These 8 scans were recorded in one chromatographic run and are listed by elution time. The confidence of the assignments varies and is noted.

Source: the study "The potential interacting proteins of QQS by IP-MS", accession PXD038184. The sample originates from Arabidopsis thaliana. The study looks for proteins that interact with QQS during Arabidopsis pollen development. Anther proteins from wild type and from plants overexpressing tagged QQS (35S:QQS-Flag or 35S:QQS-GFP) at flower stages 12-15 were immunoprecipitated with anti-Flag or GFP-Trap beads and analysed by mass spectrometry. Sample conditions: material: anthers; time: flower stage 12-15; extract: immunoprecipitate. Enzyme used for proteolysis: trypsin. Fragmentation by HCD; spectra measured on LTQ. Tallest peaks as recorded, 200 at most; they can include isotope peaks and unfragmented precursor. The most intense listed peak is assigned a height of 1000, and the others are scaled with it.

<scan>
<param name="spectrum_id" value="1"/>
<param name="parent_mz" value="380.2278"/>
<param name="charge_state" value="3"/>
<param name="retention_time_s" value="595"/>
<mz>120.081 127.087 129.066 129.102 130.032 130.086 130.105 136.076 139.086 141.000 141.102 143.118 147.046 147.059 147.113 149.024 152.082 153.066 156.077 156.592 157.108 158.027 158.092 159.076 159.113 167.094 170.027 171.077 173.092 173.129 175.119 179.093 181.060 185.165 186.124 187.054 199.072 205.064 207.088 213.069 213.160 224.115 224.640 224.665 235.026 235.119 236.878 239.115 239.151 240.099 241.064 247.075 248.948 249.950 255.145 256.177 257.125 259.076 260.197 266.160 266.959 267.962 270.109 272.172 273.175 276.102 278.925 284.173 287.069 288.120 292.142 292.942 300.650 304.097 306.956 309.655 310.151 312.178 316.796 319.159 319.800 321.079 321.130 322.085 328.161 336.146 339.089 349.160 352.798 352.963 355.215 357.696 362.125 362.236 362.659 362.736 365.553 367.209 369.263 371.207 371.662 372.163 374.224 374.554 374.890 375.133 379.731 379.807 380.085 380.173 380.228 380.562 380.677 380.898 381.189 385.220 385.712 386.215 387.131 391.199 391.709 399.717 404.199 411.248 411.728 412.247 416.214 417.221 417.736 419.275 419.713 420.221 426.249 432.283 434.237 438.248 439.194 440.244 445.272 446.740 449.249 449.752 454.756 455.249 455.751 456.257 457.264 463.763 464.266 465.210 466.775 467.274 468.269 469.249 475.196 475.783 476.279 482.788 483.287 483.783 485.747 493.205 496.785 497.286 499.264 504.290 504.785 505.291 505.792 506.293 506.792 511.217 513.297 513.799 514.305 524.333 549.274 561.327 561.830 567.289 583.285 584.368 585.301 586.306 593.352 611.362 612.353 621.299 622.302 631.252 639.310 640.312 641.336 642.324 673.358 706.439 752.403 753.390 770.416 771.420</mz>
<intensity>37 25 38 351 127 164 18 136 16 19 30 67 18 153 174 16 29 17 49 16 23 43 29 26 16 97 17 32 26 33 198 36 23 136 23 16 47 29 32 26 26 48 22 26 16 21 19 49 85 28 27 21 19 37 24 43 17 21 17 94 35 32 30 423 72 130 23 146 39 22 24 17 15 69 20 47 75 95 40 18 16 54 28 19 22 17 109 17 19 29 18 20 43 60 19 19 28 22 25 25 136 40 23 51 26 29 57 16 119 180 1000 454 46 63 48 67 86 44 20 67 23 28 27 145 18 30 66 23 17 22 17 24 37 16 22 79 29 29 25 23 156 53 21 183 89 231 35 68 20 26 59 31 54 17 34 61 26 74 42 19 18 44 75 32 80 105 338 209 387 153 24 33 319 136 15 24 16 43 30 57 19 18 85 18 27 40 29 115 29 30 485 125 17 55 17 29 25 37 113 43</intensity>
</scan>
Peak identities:
ion	m/z
y1	147.11
y2	319.16
y3	416.21
y5	673.36
y6	770.42
y6²⁺	385.71
y7²⁺	463.76
y8²⁺	513.30
b2	213.16
b3	369.26
b6²⁺	362.24
b8²⁺	496.79
y1-H2O	129.10
y1-NH3	130.09
y6-H2O	752.40
y6-NH3	753.39
y7-H2O²⁺	454.76
y7-NH3²⁺	455.25
y8-H2O²⁺	504.29
y8-NH3²⁺	504.79
b6-NH3	706.44
a2	185.17
precursor-H2O³⁺	374.22
precursor-NH3³⁺	374.55
precursor³⁺	380.23
y1-H2O iso1	130.11
b6²⁺ iso1	362.74
precursor-NH3³⁺ iso1	374.89
precursor³⁺ iso1	380.56
precursor³⁺ iso2	380.90
y6²⁺ iso1	386.22
y3 iso1	417.22
y7-NH3²⁺ iso1	455.75
y7²⁺ iso1	464.27
b8²⁺ iso1	497.29
y8-NH3²⁺ iso1	505.29
y8²⁺ iso1	513.80
y8²⁺ iso2	514.31
y6 iso1	771.42
ID: LVRPTRPD[+57.0215]K
Confidence: 75%

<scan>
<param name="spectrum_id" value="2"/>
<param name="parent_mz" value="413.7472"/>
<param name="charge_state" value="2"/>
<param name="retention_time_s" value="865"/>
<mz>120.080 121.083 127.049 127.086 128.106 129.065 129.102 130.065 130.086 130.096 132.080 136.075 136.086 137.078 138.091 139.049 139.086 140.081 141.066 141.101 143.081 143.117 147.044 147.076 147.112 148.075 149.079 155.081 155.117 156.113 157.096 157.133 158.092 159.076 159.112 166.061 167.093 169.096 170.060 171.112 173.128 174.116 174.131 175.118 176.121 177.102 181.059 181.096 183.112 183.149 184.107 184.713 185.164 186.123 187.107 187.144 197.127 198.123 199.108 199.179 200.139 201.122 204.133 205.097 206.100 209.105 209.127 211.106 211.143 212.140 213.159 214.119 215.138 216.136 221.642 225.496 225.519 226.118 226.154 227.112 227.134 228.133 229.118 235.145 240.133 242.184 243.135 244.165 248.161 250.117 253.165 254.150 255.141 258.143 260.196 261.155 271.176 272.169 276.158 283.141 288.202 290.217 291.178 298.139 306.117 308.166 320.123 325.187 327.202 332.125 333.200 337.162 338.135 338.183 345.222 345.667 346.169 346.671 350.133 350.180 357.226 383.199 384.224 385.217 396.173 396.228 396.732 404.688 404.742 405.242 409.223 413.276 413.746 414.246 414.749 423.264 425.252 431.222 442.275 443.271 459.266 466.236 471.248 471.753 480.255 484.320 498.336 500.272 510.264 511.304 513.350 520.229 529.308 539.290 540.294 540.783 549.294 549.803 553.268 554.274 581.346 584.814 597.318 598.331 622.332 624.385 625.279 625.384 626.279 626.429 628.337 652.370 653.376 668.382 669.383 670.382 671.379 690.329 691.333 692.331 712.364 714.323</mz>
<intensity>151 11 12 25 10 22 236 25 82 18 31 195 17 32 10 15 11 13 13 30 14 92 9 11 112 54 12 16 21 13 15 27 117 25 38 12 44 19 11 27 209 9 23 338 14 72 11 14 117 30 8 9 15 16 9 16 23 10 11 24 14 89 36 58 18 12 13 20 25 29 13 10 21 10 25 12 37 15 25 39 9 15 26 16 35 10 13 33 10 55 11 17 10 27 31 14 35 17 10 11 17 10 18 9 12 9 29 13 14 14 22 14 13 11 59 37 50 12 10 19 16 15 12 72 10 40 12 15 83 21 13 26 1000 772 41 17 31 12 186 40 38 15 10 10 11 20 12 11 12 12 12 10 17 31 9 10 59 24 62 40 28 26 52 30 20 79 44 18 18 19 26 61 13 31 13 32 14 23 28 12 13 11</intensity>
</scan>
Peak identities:
ion	m/z
y1	175.12
y2	288.20
y3	345.22
y4	442.28
y4²⁺	221.64
b2	229.12
b3	385.22
b5	539.29
b6	652.37
y1-NH3	158.09
y2-NH3	271.18
y4-NH3	425.25
y5-NH3	581.35
y5-NH3²⁺	291.18
y6-NH3	668.38
b2-H2O	211.11
a2	201.12
a3	357.23
precursor-H2O²⁺	404.74
precursor²⁺	413.75
y1 iso1	176.12
precursor-H2O²⁺ iso1	405.24
precursor²⁺ iso1	414.25
precursor²⁺ iso2	414.75
b5 iso1	540.29
b6 iso1	653.38
y6-NH3 iso1	669.38
ID: [+27.9949]-ISRPGLR
Confidence: 90%
Error: -2.7 ppm; Matched intensity: 43%; Species: Arabidopsis thaliana; Order not shown by the fragments: I1-S2

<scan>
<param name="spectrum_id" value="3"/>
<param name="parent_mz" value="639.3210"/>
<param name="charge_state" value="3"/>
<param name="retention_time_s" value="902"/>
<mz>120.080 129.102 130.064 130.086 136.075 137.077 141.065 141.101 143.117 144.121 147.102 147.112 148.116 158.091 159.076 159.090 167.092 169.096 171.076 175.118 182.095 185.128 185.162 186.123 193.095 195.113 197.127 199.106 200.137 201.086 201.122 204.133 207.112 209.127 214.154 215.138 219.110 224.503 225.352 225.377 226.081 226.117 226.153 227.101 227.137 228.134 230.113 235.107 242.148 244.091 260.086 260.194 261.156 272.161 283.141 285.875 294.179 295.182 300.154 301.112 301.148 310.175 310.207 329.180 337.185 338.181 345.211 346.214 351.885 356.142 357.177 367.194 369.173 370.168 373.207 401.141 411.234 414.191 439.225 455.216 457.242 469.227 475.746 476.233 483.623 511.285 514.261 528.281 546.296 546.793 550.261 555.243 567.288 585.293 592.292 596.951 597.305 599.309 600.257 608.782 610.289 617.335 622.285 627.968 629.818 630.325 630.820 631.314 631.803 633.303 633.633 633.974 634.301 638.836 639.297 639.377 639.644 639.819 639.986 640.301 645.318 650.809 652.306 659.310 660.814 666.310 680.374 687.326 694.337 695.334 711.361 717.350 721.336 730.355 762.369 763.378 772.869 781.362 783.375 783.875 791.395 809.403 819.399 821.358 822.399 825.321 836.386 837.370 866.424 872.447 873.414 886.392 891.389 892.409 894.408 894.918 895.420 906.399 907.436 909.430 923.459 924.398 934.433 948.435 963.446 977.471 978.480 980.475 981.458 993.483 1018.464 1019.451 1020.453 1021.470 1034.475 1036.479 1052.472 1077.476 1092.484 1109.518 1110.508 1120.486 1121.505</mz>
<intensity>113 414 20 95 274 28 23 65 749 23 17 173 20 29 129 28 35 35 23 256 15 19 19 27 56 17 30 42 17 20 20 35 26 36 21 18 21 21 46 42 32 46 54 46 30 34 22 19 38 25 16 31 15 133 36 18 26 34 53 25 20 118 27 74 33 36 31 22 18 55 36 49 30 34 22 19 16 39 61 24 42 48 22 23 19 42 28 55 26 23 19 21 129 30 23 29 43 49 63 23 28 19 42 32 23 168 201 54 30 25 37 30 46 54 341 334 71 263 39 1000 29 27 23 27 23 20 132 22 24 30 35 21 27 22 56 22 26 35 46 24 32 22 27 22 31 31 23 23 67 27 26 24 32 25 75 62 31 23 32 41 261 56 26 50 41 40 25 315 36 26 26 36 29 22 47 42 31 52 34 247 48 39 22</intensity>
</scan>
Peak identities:
ion	m/z
y1	147.11
y2	310.18
y3	457.24
y4	528.28
y5	599.31
y6	762.37
y7	948.44
y8	1077.48
y12²⁺	781.36
y14²⁺	894.41
b2	226.15
b6	711.36
b10²⁺	659.31
b12²⁺	730.36
y1-H2O	129.10
y1-NH3	130.09
y12-NH3²⁺	772.87
y13-NH3²⁺	837.37
b2-NH3	209.13
b3-H2O	337.19
b3-H2O²⁺	169.10
b6-NH3	694.34
b7-H2O²⁺	411.23
b8-H2O²⁺	475.75
b8-NH3²⁺	476.23
b10-NH3²⁺	650.81
b12-H2O²⁺	721.34
precursor-H2O³⁺	633.30
precursor-NH3³⁺	633.63
immonium F	120.08
immonium Y	136.08
immonium Y iso1	137.08
y1 iso1	148.12
precursor-NH3³⁺ iso1	633.97
y6 iso1	763.38
ID: KPEEINKEE[+57.0215]YAAFYK
Confidence: 70%
Other candidates: KPEEINKE[+57.0215]EYAAFYK (5%)
The site of the modification is ambiguous.

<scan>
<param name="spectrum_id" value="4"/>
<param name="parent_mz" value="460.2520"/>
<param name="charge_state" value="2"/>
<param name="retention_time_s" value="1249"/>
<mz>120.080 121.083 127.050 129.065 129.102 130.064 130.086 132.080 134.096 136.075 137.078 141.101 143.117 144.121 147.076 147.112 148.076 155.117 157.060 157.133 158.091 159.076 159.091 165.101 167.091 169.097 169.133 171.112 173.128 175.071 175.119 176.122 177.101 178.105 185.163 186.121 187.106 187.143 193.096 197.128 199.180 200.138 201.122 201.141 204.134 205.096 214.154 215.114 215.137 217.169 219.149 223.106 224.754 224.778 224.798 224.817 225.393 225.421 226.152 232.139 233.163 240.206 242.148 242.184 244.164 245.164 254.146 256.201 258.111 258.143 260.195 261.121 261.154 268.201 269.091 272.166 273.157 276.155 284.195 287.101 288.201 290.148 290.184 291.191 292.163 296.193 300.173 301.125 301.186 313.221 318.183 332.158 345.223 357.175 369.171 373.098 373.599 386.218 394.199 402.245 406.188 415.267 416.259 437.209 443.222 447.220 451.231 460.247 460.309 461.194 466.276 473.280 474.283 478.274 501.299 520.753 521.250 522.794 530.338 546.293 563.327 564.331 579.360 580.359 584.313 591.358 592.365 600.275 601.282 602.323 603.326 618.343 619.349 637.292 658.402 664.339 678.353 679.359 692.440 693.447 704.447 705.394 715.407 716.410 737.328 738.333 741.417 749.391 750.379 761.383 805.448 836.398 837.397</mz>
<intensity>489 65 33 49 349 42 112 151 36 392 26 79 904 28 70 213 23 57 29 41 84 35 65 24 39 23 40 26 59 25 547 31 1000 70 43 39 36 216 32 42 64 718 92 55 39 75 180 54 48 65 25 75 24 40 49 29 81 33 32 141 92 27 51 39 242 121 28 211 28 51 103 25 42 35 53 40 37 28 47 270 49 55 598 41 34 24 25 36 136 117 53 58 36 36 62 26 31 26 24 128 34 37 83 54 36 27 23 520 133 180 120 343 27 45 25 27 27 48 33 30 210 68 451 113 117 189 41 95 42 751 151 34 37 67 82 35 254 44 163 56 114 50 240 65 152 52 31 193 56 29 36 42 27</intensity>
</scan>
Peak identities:
ion	m/z
y1	175.12
y2	232.14
y3	345.22
y4	402.25
y5	473.28
y6	602.32
y7	715.41
b1	205.10
b2	318.18
b3	447.22
y1-NH3	158.09
y2-NH3	215.11
y6-H2O	584.31
b2-H2O	300.17
a1	177.10
a2	290.18
int(AGI)	242.15
immonium F	120.08
immonium F iso1	121.08
y1 iso1	176.12
a1 iso1	178.11
a2 iso1	291.19
y5 iso1	474.28
y6 iso1	603.33
y7 iso1	716.41
ID: [+57.0215]-FLEAGIGR
Confidence: 85%
Error: -3.1 ppm; Matched intensity: 31%; Order not shown by the fragments: none

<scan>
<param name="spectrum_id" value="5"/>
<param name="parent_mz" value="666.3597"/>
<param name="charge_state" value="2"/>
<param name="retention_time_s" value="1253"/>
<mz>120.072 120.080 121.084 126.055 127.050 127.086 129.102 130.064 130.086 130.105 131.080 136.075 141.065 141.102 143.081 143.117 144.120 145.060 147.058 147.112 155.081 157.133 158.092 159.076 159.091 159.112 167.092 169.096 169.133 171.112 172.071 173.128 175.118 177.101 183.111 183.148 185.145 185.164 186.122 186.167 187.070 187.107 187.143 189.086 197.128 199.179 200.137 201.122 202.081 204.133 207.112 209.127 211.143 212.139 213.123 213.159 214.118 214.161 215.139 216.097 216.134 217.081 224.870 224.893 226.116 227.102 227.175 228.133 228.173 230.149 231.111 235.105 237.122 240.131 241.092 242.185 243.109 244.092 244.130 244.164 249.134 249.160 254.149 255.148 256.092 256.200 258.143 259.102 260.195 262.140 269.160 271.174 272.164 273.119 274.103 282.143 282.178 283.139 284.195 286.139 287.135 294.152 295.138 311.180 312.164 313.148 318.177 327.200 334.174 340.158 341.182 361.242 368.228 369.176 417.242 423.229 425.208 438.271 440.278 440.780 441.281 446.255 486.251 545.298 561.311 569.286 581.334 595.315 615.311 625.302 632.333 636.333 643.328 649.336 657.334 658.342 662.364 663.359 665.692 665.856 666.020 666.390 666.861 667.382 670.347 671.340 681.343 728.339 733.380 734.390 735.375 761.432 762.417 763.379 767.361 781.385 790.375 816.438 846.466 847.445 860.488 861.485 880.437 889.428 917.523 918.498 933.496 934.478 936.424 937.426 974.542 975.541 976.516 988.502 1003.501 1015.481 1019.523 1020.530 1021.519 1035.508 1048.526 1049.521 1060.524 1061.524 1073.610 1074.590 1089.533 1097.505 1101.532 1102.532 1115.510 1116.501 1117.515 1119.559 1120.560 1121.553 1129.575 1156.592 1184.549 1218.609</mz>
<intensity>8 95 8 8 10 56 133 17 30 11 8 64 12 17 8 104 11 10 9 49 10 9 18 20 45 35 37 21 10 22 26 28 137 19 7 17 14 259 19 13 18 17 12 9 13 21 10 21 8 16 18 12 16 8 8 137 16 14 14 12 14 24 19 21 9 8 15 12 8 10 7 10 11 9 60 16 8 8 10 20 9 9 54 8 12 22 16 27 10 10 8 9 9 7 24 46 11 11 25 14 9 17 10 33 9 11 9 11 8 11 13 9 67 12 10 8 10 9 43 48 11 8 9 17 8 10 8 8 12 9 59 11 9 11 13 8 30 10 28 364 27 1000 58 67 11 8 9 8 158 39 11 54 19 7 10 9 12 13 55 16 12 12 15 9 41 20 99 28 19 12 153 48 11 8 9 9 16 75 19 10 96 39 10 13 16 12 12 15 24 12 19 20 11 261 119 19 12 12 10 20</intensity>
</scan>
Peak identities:
ion	m/z
y1	175.12
y4	561.31
y5	662.36
y6	761.43
y8	917.52
y9	974.54
y10	1073.61
b2	172.07
b3	259.10
b8	670.35
y1-NH3	158.09
b3-H2O	241.09
b4-H2O	340.16
a3	231.11
y9 iso1	975.54
ID: GNSVGGVVTC[+71.0371]IVR
Confidence: 70%

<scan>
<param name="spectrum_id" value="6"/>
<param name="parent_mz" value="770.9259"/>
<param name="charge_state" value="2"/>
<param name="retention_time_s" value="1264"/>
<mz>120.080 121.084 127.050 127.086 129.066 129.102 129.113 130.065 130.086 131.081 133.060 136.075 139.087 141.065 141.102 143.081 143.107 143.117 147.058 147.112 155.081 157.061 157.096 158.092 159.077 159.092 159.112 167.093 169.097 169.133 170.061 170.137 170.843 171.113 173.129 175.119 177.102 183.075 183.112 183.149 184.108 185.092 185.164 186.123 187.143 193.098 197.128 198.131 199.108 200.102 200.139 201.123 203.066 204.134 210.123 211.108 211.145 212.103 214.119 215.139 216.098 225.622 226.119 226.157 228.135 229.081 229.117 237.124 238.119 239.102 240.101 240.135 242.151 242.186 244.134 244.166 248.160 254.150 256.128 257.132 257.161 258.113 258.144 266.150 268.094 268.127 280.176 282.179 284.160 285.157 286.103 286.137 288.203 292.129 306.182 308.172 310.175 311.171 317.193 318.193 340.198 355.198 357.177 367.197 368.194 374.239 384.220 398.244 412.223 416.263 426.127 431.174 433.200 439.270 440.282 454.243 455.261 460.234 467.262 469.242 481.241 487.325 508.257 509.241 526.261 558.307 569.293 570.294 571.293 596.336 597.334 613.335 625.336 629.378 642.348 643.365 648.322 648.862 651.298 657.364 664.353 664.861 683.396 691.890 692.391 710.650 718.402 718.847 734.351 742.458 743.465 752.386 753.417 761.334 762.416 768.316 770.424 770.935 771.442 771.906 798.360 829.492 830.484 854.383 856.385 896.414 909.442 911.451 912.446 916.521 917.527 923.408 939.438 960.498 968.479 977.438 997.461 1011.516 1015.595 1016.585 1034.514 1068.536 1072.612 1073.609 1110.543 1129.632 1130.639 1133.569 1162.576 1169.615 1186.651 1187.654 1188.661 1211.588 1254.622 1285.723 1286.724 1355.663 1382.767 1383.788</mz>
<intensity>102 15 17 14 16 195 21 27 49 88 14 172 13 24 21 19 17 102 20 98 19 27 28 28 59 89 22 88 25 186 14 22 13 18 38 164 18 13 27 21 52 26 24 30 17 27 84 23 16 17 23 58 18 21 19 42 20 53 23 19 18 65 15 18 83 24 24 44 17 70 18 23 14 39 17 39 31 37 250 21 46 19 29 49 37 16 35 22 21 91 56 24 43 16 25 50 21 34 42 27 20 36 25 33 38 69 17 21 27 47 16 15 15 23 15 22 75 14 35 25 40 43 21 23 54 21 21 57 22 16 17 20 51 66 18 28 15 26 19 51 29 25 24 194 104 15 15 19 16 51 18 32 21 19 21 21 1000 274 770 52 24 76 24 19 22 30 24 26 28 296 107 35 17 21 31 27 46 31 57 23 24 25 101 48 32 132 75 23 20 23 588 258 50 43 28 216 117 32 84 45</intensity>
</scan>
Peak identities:
ion	m/z
y1	175.12
y2	288.20
y3	416.26
y5	629.38
y6	742.46
y7	829.49
y8	916.52
y9	1015.60
y10	1072.61
y11	1129.63
y12	1186.65
y13	1285.72
y13²⁺	643.37
y14	1382.77
y14²⁺	691.89
b1	159.08
b2	256.13
b3	355.20
b4	412.22
b5	469.24
b6	526.26
b7	625.34
y1-NH3	158.09
y12-NH3	1169.62
b2-H2O	238.12
b6-H2O	508.26
a1	131.08
a2	228.14
a7	597.33
precursor-NH3²⁺	762.42
int(VG-CO)	129.10
int(VG)	157.10
int(PV-CO)	169.13
int(SL-CO)	173.13
int(SL-H2O)	183.11
int(NV-CO)	186.12
int(PV)	197.13
int(SL)	201.12
int(NV)	214.12
int(QL)	242.15
int(PVG)	254.15
int(PVGG)	311.17
int(PVGGG)	368.19
int(LNVQ)	455.26
int(PVGGGV)	467.26
immonium R	129.11
int(PV-CO) iso1	170.14
int(PV) iso1	198.13
b2 iso1	257.13
y14²⁺ iso1	692.39
y6 iso1	743.47
y8 iso1	917.53
y10 iso1	1073.61
y11 iso1	1130.64
y12 iso1	1187.65
y12 iso2	1188.66
y13 iso1	1286.72
ID: [+57.0215]-TPVGGGVSSLNVQLR
Confidence: 50%

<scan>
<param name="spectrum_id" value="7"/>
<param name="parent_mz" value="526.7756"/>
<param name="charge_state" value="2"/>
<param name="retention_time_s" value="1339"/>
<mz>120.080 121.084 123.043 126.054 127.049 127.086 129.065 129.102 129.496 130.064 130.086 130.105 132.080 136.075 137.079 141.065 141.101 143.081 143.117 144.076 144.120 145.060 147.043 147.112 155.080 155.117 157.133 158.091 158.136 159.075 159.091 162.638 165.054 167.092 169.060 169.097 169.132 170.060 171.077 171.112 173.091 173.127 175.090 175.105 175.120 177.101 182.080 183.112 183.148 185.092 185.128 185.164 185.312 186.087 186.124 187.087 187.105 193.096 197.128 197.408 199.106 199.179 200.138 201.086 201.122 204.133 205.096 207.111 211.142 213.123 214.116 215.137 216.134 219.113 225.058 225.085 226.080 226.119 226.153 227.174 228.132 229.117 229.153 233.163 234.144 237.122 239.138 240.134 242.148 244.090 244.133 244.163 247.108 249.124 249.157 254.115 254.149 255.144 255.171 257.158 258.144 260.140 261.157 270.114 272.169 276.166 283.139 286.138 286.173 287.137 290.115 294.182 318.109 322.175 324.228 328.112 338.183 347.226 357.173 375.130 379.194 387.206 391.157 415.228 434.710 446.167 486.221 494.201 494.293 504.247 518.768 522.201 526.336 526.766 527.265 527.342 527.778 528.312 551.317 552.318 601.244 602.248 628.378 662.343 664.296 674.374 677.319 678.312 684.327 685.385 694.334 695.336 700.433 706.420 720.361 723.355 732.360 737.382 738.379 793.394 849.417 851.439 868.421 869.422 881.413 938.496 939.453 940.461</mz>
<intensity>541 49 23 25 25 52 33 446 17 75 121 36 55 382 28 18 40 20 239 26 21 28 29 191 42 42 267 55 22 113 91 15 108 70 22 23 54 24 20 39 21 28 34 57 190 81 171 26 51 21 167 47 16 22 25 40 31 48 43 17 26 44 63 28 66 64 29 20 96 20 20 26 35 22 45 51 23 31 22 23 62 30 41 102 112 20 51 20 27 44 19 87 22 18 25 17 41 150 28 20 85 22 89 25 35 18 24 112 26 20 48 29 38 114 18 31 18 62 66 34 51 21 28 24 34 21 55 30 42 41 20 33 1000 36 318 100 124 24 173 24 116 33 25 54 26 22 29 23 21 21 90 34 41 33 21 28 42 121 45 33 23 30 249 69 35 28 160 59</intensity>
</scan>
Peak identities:
ion	m/z
y1	147.11
y2	234.14
y3	347.23
y4	494.29
y5	551.32
y5²⁺	276.17
y6	737.38
y7	868.42
y7²⁺	434.71
y8	939.45
b2	185.13
y1-H2O	129.10
y1-NH3	130.09
y2-H2O	216.13
y4-NH3²⁺	239.14
y6-NH3	720.36
a2	157.13
int(ME[+57.0215]G)	375.13
int(E[+57.0215]GF)	391.16
int(AME[+57.0215]G)	446.17
int(E[+57.0215]GFL)	504.25
int(ME[+57.0215]GF)	522.20
immonium F	120.08
immonium F iso1	121.08
a2 iso1	158.14
y5 iso1	552.32
y6 iso1	738.38
y7 iso1	869.42
y8 iso1	940.46
ID: LAME[+57.0215]GFLSK
Confidence: 75%

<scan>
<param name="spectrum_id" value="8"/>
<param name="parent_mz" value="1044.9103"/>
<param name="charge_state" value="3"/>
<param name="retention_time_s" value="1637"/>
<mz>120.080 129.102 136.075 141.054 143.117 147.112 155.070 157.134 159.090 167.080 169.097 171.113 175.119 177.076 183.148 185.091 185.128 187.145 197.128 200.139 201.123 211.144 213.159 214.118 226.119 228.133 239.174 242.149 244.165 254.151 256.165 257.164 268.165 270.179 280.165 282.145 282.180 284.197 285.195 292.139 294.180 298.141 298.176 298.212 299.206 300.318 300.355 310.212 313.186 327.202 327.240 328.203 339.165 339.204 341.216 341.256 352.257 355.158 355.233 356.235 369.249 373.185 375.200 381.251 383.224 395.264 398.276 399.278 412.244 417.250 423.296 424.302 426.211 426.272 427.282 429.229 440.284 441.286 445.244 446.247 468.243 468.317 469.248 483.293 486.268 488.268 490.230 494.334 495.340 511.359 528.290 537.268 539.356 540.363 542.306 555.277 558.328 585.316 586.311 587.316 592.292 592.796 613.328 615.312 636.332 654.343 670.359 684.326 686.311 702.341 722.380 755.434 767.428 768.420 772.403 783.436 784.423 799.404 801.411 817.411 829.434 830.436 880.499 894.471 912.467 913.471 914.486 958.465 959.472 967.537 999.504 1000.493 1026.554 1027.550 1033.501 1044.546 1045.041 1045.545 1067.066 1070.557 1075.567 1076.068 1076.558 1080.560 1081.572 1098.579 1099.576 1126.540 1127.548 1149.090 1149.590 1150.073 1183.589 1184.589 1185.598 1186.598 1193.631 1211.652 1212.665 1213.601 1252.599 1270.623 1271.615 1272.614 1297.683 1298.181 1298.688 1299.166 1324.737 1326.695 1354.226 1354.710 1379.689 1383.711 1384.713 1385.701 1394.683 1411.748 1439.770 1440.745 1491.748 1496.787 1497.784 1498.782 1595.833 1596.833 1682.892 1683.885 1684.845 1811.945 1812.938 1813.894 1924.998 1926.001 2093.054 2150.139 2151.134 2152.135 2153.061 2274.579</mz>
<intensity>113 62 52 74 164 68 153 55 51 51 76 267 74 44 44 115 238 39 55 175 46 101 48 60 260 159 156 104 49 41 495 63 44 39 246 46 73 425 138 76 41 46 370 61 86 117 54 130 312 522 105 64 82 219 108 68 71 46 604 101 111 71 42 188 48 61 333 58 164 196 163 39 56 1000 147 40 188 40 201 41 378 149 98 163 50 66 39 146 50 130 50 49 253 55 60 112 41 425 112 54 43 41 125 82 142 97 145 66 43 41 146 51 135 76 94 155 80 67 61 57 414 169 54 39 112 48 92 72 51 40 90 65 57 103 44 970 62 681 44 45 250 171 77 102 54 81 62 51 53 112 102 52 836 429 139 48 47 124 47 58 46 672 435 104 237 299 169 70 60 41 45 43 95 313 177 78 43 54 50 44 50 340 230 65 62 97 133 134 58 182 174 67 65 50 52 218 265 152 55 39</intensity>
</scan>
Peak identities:
ion	m/z
y1	147.11
y2	294.18
y3	488.27
y4	585.32
y6	829.43
y7	958.47
y9	1183.59
y9²⁺	592.29
y10	1270.62
y11	1383.71
y12	1496.79
y14	1682.89
y15	1811.95
y16	1925.00
y18	2150.14
y18²⁺	1075.57
y19²⁺	1149.09
y22²⁺	1297.68
y23²⁺	1354.23
b2	171.11
b3	284.20
b4	355.23
b5	426.27
b6	539.36
y1-H2O	129.10
y10-H2O	1252.60
y18-NH3²⁺	1067.07
b26-NH3²⁺	1411.75
a2	143.12
a4	327.24
a5	398.28
a6	511.36
int(LA-CO)	157.13
int(PS-H2O)	167.08
int(LP-CO)	183.15
int(PS)	185.09
int(LA)	185.13
int(SI)	201.12
int(LP)	211.14
int(VL)	213.16
int(PQ)	226.12
int(QI)	242.15
int(LAA)	256.17
int(LPS-H2O)	280.17
int(ALP)	282.18
int(PH[+57.0215])	292.14
int(LPS)	298.18
int(PQI)	339.20
int(PQE)	355.16
int(LAAL)	369.25
int(FPQ)	373.19
int(PSIF)	445.24
int(PQIE)	468.24
int(IFPQ)	486.27
int(PQIES)	555.28
int(PQIESV)	654.34
int(PSIFPQ)	670.36
immonium F	120.08
b4 iso1	356.24
a5 iso1	399.28
int(PSIF) iso1	446.25
int(PQIE) iso1	469.25
b6 iso1	540.36
y9²⁺ iso1	592.80
y6 iso1	830.44
y7 iso1	959.47
y18²⁺ iso1	1076.07
y19²⁺ iso1	1149.59
y9 iso1	1184.59
y9 iso2	1185.60
y9 iso3	1186.60
y22²⁺ iso1	1298.18
y22²⁺ iso2	1298.69
y11 iso1	1384.71
y12 iso1	1497.78
y12 iso2	1498.78
y14 iso1	1683.89
y15 iso1	1812.94
y16 iso1	1926.00
y18 iso1	2151.13
y18 iso2	2152.14
ID: AVLAALPSIFPQIESVLLSPQEPFPH[+57.0215]FK
Confidence: 75%